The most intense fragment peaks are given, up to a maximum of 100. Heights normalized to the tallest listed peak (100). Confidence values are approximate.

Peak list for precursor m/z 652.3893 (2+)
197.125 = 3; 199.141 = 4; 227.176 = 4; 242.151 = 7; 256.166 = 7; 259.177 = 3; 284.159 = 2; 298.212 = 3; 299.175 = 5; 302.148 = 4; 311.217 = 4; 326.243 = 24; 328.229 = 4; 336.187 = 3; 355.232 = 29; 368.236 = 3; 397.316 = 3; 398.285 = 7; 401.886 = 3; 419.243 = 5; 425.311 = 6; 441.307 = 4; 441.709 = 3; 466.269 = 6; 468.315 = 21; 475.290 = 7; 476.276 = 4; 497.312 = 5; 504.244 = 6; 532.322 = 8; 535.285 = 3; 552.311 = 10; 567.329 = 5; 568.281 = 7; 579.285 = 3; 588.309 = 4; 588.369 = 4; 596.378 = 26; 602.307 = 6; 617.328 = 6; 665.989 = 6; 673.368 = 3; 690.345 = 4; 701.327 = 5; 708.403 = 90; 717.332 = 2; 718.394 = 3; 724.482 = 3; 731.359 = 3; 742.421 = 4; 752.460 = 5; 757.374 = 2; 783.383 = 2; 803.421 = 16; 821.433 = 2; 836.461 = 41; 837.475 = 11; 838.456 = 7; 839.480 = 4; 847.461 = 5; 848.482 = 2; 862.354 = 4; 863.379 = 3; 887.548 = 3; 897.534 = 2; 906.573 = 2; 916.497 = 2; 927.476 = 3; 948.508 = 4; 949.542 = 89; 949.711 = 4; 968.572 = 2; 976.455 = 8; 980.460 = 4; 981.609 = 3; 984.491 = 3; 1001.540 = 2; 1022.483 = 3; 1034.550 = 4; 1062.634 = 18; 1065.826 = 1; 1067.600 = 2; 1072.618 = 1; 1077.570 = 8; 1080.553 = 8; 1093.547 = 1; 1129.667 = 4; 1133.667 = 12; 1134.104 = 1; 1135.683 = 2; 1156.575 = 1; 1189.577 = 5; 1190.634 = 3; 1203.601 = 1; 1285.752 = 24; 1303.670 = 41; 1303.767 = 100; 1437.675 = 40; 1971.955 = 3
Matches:
1) VAAILQGVYK[+86.0368]R [fairly high]
Mods: hydroxyisobutyrylation on K10
Theoretical neutral mass: 1302.7660 Da
Mass error: -1.5 ppm
Intensity explained: 52%
Protein: Acyl-CoA dehydrogenase family member 10 (Acad10, Q8K370)
Protein positions: 558-568
Species: Mus musculus
Precursor neutral mass: 1302.764 Da
Residues whose order the peaks leave open: V1-A2, G7-V8, Y9-K10
What each peak is: 552.311 = y3 | 708.403 = y5 | 836.461 = y6 | 949.542 = y7 | 1062.634 = y8 | 1133.667 = y9 | 567.329 = y9 2+ | 242.151 = b3 | 355.232 = b4 | 468.315 = b5 | 596.378 = b6 | 752.460 = b8 | 1129.667 = b10 | 535.285 = y3-NH3 | 897.534 = b9-H2O | 1303.767 = precursor | 256.166 = int(AAI) | 298.212 = int(AIL)

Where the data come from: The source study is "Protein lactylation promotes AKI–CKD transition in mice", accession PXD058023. The analysed material came from Mus musculus. Sample conditions: material: kidney. Digest: trypsin. MS instrument: timsTOF Pro. Fragment m/z values are singly charged equivalents where a charge could be assigned, and as recorded otherwise.